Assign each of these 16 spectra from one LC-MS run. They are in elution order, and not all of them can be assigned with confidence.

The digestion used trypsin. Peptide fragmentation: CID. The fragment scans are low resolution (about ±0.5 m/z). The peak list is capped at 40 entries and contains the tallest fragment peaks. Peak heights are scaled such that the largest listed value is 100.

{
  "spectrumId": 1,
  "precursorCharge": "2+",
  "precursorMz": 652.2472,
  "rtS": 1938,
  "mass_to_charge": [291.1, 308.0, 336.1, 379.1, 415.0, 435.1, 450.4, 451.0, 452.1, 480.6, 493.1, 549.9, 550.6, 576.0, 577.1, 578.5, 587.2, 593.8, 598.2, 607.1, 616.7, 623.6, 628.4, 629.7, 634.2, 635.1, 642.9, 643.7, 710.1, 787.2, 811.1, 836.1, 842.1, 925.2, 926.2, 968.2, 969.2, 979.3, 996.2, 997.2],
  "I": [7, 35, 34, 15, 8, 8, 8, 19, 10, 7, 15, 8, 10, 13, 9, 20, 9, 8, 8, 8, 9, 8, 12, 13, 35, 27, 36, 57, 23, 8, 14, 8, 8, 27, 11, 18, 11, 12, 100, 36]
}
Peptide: FC[+57.0215]ANTC[+57.0215]VDC[+57.0215]R[+0.9840]
Assignment confidence: 0.45
Close rivals: FC[+57.0215]AN[+0.9840]TC[+57.0215]VDC[+57.0215]R, 0.10; other, 0.45
Too few site-determining ions to place the modification firmly.
What each peak is (best match):
291.1 b2-NH3+
308.0 b2+
336.1 y2+
379.1 b3+
451.0 y3+
493.1 b4+
578.5 y9++
642.9 p-H2O++
710.1 y5+
811.1 y6+
836.1 b7-NH3+
925.2 y7+
926.2 y7+ isotope
968.2 b8+
969.2 b8+ isotope
979.3 y8-NH3+
996.2 y8+
997.2 y8+ isotope

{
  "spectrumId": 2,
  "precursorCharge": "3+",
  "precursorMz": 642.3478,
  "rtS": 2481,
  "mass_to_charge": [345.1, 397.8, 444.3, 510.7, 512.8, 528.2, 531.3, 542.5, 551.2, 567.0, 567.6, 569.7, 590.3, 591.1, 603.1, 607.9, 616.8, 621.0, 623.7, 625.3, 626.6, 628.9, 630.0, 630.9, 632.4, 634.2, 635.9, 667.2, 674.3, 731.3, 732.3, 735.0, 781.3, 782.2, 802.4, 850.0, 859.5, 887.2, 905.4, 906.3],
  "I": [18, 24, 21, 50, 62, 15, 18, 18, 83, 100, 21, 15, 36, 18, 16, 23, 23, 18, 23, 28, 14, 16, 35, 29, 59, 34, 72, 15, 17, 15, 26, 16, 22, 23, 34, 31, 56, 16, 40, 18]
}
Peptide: LIHVQKWN[+0.9840]GQETTLTR
Assignment confidence: 0.85
Close rivals: LIHVQ[+0.9840]KWNGQETTLTR, 0.05
Too few site-determining ions to place the modification firmly.
Mods: deamidation on N8 | Molecular formula: C85H137N25O26 | Cleavages seen: 3 of 15
What each peak is (best match):
510.7 y9++ or b8++
567.0 y14+++
603.1 b10++
781.3 y13++
850.0 y14++
905.4 y8+ or b7+

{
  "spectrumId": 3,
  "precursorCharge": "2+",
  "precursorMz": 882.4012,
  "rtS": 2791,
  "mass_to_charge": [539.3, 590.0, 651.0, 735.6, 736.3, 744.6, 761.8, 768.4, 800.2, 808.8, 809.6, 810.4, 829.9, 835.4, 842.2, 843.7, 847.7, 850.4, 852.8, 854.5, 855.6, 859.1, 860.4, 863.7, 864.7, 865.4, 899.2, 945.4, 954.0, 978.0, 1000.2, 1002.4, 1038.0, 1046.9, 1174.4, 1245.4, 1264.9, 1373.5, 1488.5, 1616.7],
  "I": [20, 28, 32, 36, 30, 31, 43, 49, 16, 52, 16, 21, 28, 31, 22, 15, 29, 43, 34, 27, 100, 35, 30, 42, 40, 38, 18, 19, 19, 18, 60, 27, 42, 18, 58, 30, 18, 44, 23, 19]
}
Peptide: N[+0.9840]IC[+57.0215]YVITHGDAKDQE
Assignment confidence: 0.95
Close rivals: -
Mods: deamidation on N1 and carbamidomethylation on C3 | Molecular formula: C74H114N20O28S | Cleavages seen: 10 of 14
What each peak is:
590.0 y5+
651.0 b5+
768.4 y13++
808.8 b14++
865.4 b7+
899.2 y8+
1000.2 y9+
1002.4 b8+
1174.4 b10+
1245.4 b11+
1373.5 b12+
1488.5 b13+
1616.7 b14+

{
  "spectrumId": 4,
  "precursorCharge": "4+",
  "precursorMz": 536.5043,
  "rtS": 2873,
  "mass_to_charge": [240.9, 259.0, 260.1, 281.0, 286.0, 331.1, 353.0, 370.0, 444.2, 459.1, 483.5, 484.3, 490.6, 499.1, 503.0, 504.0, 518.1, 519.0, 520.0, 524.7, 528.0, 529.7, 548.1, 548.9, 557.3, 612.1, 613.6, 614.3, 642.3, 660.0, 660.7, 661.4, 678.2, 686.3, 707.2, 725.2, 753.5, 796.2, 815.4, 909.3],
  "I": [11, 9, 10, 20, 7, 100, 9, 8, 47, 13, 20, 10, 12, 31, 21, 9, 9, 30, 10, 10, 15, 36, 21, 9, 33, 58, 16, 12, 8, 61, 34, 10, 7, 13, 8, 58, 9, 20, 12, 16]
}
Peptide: KMEGDLNEMEIQLNHAN[+0.9840]R
Assignment confidence: 0.55
Close rivals: KMEGDLNEMEIQLN[+0.9840]HANR, 0.35
Too few site-determining ions to place the modification firmly.
What each peak is (best match):
260.1 b2+
524.7 b9++
548.1 y9++
612.1 y5+
678.2 y11++
707.2 y6-H2O+
725.2 y6+

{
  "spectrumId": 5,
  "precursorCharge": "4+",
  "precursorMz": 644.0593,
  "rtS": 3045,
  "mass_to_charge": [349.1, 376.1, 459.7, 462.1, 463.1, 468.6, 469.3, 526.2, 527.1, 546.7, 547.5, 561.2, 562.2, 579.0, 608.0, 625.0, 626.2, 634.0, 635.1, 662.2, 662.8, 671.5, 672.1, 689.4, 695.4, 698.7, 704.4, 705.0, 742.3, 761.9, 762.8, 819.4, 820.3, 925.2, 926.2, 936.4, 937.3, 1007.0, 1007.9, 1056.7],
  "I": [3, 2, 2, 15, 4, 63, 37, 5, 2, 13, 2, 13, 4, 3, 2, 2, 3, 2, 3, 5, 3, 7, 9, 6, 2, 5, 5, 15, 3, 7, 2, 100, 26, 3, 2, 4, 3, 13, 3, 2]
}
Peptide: TDLNHENLKGGDDLDPN[+0.9840]YVLSSR
Assignment confidence: 0.85
Close rivals: other, 0.15
Mods: deamidation on N17 | Molecular formula: C108H169N31O42 | Cleavages seen: 7 of 22
What each peak is:
349.1 y3+
462.1 y4+
463.1 y4+ isotope
468.6 y8++
469.3 b8++
526.2 y9++
546.7 b15+++ or y15+++
561.2 y5+
562.2 y5+ isotope
761.9 b14++
925.2 b17++
936.4 y8+
1007.0 b18++

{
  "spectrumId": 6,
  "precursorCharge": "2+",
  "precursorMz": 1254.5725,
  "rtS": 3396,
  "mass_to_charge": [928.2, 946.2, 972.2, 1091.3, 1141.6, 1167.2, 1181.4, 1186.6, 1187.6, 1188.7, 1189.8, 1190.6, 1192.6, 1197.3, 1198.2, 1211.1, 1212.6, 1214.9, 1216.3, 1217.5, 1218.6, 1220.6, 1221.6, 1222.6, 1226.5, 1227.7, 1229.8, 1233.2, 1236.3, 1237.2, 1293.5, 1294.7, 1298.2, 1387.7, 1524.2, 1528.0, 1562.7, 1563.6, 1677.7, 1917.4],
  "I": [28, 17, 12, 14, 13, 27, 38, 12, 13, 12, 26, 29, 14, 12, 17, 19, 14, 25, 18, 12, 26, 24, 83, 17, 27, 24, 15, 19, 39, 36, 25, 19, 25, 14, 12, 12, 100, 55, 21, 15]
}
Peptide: EWGYASHN[+0.9840]GPDHWHELYPIAK
Assignment confidence: 0.85
Close rivals: other, 0.15
Mods: deamidation on N8 | Molecular formula: C117H154N30O33 | Cleavages seen: 4 of 20
What each peak is:
928.2 b8-H2O+
946.2 b8+
1181.4 b20++
1197.3 b11-H2O+
1198.2 b11-NH3+
1293.5 y10+
1294.7 y10+ isotope
1562.7 y13+
1563.6 y13+ isotope
1677.7 y14+

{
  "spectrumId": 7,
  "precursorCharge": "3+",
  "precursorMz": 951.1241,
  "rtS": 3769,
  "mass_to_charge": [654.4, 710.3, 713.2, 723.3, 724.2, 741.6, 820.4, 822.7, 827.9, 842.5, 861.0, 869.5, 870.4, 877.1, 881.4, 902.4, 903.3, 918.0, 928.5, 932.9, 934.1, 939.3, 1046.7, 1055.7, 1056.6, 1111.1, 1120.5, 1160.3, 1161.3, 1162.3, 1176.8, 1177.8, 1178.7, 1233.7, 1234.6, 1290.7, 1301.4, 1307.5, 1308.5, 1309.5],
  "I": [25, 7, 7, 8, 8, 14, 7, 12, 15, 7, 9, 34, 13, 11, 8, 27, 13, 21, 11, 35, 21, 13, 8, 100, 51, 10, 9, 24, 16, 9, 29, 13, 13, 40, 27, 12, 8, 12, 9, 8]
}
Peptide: EAALNNQPM[+15.9949]QVMAEPSNEPAPALFHK with an M+1 precursor
Assignment confidence: 0.60
Close rivals: other, 0.40
What each peak is:
654.4 y12++
713.2 a7+
723.3 b7-H2O+
869.5 y16++
1055.7 y19++
1176.8 y21++
1233.7 y22++
1307.5 y12+
1308.5 y12+ isotope

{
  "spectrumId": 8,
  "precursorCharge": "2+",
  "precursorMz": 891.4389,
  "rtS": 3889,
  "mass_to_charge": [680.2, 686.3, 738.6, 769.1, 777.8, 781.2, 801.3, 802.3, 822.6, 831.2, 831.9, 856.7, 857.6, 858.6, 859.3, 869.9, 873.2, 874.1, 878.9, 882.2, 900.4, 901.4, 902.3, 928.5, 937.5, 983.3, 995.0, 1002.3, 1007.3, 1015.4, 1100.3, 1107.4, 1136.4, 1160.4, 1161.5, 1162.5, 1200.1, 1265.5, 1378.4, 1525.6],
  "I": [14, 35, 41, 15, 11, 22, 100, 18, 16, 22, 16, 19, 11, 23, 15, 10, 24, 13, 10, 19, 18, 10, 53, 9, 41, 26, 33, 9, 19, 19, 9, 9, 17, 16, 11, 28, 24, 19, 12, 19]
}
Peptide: KQFLEELLTTQ[+0.9840]C[+57.0215]DR
Assignment confidence: 0.95
Close rivals: -
Mods: deamidation on Q11 and carbamidomethylation on C12 | Molecular formula: C76H124N20O27S | Cleavages seen: 7 of 13
What each peak is:
680.2 y5+
781.2 y6+
882.2 p-H2O++
1007.3 y8+
1136.4 y9+
1265.5 y10+
1378.4 y11+
1525.6 y12+

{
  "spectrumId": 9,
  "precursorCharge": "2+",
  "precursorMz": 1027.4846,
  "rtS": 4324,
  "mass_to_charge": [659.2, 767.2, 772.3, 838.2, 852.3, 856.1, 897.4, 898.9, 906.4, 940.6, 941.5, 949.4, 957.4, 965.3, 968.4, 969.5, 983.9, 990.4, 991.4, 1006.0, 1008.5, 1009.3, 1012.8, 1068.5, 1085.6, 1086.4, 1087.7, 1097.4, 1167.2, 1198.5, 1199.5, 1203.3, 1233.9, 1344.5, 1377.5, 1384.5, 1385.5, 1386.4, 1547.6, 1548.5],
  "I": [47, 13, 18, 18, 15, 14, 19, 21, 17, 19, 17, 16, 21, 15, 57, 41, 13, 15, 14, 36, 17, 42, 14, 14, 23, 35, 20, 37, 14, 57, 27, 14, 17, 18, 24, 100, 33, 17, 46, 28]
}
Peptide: LETYYN[+0.9840]ATEPVISFYDK
Assignment confidence: 0.95
Close rivals: -
Mods: deamidation on N6 | Molecular formula: C96H136N18O32 | Cleavages seen: 8 of 16
What each peak is:
659.2 y5+
767.2 b6-H2O+
772.3 y6+
838.2 b7-H2O+
856.1 y14++ or b7+
897.4 y15-H2O++
906.4 y15++
957.4 b8+
968.4 y8+
969.5 y8+ isotope
1086.4 b9+
1097.4 y9+
1198.5 y10+
1199.5 y10+ isotope
1377.5 b12-H2O+
1384.5 y12+
1385.5 y12+ isotope
1547.6 y13+
1548.5 y13+ isotope

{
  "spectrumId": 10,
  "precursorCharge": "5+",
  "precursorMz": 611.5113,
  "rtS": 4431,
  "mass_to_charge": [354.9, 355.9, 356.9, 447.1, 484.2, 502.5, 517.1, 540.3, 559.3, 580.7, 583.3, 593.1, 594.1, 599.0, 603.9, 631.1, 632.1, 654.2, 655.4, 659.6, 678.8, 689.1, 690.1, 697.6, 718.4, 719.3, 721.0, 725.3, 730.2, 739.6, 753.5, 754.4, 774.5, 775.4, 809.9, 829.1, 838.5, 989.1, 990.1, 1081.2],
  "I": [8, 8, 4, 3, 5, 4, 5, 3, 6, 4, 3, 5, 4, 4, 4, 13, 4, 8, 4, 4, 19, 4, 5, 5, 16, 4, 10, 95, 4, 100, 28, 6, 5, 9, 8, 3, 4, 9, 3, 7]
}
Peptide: VGWARPELRPDVELGADDLAYVFN[+0.9840]GHR
Assignment confidence: 0.95
Close rivals: -
Mods: deamidation on N24 | Molecular formula: C137H205N39O41 | Cleavages seen: 8 of 26
What each peak is:
484.2 y4+
631.1 y5+
632.1 y5+ isotope
689.1 b12++
718.4 y13++
721.0 b20+++
730.2 y6+
753.5 b13++ or y20+++
809.9 b14++
838.5 b15++
989.1 b18++
1081.2 b20++

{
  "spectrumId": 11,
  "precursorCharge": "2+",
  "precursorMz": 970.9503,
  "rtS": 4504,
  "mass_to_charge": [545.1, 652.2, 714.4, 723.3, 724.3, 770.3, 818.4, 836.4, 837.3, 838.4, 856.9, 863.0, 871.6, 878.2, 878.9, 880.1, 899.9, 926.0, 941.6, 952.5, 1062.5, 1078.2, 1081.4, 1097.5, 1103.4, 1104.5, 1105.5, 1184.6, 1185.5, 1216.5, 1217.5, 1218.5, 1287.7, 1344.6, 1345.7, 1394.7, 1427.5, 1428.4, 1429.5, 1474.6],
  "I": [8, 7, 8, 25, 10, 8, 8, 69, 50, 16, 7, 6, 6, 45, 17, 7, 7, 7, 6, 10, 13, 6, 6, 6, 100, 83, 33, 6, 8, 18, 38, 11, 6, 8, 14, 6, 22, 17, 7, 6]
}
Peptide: EVN[+0.9840]GLPIMESNYFDPSK
Assignment confidence: 0.35
Close rivals: other, 0.65
What each peak is:
714.4 y12++
856.9 y15++
1185.5 b11+
1217.5 y10+
1218.5 y10+ isotope
1427.5 y12+
1428.4 y12+ isotope

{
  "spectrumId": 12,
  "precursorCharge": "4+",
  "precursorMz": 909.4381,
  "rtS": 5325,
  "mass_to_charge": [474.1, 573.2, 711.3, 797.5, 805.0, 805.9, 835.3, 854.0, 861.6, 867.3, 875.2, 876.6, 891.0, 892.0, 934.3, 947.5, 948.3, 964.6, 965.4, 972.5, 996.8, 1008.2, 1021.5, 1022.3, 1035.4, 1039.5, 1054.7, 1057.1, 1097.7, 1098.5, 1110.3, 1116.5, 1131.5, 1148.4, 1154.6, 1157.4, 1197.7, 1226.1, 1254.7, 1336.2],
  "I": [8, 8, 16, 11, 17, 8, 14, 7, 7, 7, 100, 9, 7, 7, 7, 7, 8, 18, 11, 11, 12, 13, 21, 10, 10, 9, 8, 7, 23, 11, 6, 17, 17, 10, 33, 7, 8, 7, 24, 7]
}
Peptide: KIEFEQFLPMMQAISNN[+0.9840]KDQGGYEDFVEGLR
Assignment confidence: 0.35
Close rivals: KIEFEQFLPMMQAISN[+0.9840]NKDQGGYEDFVEGLR, 0.35; KIEFEQFLPMMQAISNNKDQ[+0.9840]GGYEDFVEGLR, 0.25
Too few site-determining ions to place the modification firmly.
What each peak is (best match):
474.1 y4+
573.2 y5+
797.5 b13++
835.3 y7+
854.0 b14++
867.3 y23+++
934.3 b24+++
947.5 y8-NH3+
964.6 y8+
965.4 y8+ isotope
972.5 b25+++
996.8 y26+++
1021.5 y18++ or b26+++
1035.4 b8+
1054.7 b27+++
1057.1 y19++
1097.7 b28+++
1110.3 y9-NH3+
1116.5 b29+++
1154.6 b30+++
1197.7 b20++
1226.1 b21++
1254.7 b22++
1336.2 b23++

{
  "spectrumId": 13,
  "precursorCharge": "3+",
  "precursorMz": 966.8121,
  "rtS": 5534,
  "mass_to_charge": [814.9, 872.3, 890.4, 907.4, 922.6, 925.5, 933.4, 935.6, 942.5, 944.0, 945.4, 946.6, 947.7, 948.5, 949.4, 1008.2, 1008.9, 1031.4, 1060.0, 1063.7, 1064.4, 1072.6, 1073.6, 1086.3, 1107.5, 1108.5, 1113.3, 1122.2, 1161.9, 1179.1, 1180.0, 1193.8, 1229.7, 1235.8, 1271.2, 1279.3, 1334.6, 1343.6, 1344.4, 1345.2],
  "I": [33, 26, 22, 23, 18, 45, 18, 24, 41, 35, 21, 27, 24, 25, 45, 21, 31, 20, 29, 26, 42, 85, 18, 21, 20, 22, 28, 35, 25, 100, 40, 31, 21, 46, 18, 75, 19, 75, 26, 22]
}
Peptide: VLESINVQMDENTLHEILCEVDLNK
Assignment confidence: 0.90
Close rivals: -
Mods: none | Molecular formula: C123H204N32O44S2 | Cleavages seen: 8 of 24
What each peak is:
933.4 y8+
1008.9 y17++
1072.6 y18++
1122.2 y19++
1179.1 y20++
1235.8 y21++
1279.3 y22++
1343.6 y23++

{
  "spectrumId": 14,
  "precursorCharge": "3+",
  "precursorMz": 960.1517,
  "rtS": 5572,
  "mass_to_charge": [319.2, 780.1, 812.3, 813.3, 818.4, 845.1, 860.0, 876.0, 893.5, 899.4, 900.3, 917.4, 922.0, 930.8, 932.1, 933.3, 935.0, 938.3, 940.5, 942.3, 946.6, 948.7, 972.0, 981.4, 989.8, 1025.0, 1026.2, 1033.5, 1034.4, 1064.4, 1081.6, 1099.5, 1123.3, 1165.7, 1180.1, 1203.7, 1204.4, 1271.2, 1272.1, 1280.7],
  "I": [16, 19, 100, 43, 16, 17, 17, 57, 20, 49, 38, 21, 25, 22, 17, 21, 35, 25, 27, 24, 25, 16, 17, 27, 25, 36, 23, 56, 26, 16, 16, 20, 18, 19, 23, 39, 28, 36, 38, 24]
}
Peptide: EPLFETVTSLDSFGNLEVSPPVTVN[+0.9840]GK with an M+1 precursor
Assignment confidence: 0.60
Close rivals: other, 0.40
What each peak is:
319.2 y3+
780.1 y15++
812.3 y8+
813.3 y8+ isotope
876.0 b16++
899.4 y9+
917.4 b8+
940.5 b17++
972.0 y19-H2O++
989.8 b18++
1033.5 b19++
1081.6 y21++
1099.5 b10-H2O+
1180.1 b22++
1271.2 b24-H2O++

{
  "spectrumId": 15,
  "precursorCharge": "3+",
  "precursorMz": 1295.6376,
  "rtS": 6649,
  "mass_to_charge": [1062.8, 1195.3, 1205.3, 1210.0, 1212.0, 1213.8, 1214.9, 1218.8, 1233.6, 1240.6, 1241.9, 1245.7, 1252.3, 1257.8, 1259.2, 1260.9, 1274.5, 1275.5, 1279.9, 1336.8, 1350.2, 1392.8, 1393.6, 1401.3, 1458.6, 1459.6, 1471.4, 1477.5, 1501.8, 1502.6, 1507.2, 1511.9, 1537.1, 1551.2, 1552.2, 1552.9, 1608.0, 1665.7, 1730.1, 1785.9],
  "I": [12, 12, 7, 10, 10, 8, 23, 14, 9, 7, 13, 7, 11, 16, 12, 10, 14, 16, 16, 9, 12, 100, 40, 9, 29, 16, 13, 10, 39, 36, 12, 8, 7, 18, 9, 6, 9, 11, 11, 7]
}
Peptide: LQAIEDLVSMPDIFMDTSYAIAMHFNLSTSQVPAK with an M+1 precursor
Assignment confidence: 0.90
Close rivals: -
Mods: none | Molecular formula: C173H271N41O54S3 | Cleavages seen: 9 of 34
What each peak is:
1257.8 y34+++
1392.8 y25++
1458.6 y26++
1477.5 b26++
1501.8 y27++
1551.2 y28++
1608.0 y29++
1665.7 y30++
1730.1 y31++

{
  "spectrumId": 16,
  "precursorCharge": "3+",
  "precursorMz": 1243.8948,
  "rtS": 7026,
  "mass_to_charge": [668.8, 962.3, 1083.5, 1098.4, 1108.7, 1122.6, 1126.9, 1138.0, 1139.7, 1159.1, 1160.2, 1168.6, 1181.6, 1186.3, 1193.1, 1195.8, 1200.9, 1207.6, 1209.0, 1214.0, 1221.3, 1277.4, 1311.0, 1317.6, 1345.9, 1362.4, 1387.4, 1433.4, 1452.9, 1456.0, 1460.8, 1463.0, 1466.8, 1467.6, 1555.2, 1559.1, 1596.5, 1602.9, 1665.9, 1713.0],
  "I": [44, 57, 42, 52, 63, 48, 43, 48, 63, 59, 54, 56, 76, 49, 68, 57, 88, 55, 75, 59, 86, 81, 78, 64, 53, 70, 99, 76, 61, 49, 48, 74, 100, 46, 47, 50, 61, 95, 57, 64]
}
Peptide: FMLN[+0.9840]GALTIGTMDGANVEMAEEAGEENFFIFGM[+15.9949]R
Assignment confidence: 0.20
Close rivals: FMLNGALTIGTMDGANVEMAEEAGEENFFIFGM[+15.9949]R with an M+1 precursor, 0.10; other, 0.70
Either deamidation, or the instrument picked a heavier isotope.
What each peak is (best match):
962.3 b9+
1277.4 b25++
1362.4 y11+
1433.4 y12+
1602.9 b30++